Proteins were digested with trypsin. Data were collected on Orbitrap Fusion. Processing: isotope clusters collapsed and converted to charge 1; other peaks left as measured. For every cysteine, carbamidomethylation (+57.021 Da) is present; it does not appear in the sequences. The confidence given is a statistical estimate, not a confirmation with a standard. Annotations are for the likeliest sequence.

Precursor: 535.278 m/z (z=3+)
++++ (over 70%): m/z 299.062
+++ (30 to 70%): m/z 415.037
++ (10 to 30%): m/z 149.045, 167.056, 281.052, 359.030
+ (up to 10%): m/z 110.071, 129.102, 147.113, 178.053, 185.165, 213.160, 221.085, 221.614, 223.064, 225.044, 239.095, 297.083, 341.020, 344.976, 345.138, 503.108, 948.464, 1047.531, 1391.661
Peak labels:
mz,ion
147.113,y1 +K
948.464,y8
1047.531,y9 +V
1391.661,y13
213.160,b2 +VI
129.102,y1-H2O
185.165,a2
Match: VIASGEVASQEEKEK
Confidence in the match: 0.90
Other candidates: n/a
Calculated mass: 1602.8101 Da
Explained intensity: 8%
Backbone bonds with an ion: 4 of 14
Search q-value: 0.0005
Observed mass: 1602.812 Da
Stretches of unproven order: V1-I2, A3-E6, A8-E14